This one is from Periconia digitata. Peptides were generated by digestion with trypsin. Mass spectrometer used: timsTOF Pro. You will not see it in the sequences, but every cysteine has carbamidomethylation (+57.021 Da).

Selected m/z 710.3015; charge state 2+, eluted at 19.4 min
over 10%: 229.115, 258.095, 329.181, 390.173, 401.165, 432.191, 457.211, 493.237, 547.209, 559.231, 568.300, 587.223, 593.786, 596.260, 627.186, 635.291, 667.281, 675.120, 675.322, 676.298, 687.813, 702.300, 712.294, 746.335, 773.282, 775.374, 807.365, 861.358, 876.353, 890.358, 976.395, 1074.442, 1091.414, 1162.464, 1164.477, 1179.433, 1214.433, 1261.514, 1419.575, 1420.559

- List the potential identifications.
    SAVADDDADGLYAH, probability 99%

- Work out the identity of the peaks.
  329.181 [b4]; 390.173 [y3]; 401.165 [internal-VADD]; 559.231 [b6]; 675.322 [y6]; 746.335 [y7]; 861.358 [y8]; 976.395 [y9]; 1091.414 [y10]; 1162.464 [y11]; 1261.514 [y12]

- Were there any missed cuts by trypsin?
  Missed cleavages: none.